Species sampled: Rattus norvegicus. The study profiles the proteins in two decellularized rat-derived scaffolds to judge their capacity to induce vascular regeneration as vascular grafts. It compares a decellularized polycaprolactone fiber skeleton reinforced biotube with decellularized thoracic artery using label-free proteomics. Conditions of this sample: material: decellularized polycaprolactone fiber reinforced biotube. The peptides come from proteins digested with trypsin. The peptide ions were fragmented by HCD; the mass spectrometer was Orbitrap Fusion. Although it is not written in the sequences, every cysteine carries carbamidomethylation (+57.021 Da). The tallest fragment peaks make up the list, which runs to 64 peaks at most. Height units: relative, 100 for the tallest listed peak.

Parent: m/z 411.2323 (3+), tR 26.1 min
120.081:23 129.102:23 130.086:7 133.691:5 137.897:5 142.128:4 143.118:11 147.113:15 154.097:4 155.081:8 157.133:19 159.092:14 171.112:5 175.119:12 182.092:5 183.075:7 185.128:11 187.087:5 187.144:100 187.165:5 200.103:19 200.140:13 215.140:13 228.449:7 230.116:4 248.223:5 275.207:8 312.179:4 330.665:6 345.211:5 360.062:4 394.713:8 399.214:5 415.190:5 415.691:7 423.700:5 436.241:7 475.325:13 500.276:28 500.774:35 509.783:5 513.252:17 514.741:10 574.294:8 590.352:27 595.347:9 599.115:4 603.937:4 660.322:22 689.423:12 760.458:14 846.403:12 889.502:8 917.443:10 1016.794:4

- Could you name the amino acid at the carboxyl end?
  Lysine, written K.

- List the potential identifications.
  TLQEAVDSLKK (strong)

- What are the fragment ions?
  187.14 a(2)
500.77 y(9)-NH3++
500.28 y(9)-H2O++
590.35 y(5)
129.10 y(1)-H2O
147.11 y(1)
760.46 y(7)
475.33 y(4)
215.14 b(2)
689.42 y(6)
143.12 internal AV-CO
275.21 y(2)
889.50 y(8)
130.09 y(1)-NH3
436.24 y(8)-H2O++
345.21 y(6)++
171.11 internal AV

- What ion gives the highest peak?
  Peak at m/z 187.144, assigned a(2): the first 2 residues (TL), charge 1+, minus CO.